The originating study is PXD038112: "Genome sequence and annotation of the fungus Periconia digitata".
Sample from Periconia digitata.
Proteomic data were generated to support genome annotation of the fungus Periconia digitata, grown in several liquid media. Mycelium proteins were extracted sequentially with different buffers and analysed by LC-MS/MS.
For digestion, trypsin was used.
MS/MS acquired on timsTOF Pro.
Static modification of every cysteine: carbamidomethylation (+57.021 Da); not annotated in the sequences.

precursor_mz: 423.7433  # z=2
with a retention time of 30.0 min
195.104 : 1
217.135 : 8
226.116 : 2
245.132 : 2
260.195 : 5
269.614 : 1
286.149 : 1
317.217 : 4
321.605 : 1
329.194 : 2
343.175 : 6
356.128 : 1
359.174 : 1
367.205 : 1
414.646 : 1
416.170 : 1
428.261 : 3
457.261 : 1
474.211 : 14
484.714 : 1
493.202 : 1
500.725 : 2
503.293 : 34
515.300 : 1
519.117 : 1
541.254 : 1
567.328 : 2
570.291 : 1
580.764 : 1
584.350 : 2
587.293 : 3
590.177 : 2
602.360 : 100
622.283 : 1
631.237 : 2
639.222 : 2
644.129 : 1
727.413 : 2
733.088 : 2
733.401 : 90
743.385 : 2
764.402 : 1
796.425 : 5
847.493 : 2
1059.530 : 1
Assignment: LMVWGIK
Reliability: 0.99
Modifications: none | Formula: C41H67N9O8S | Theoretical neutral mass: 845.4833 Da | Precursor error: -13.3 ppm | Share of listed intensity explained: 83% | Cleavages seen: 5 of 6 | From protein: FAD/NAD(P)-binding domain-containing protein (PDIGIT_LOCUS12401, A0A9W4UP32) | Protein's organism: Periconia digitata | Peptide ends: one end was not made by the enzyme | Stretches of unproven order: I6-K7
Ion assignments:
217.135 → a2
245.132 → b2
260.195 → y2
317.217 → y3
343.175 → internal-VWG
367.205 → y6^2
474.211 → internal-MVWG
503.293 → y4
587.293 → b5
602.360 → y5
733.401 → y6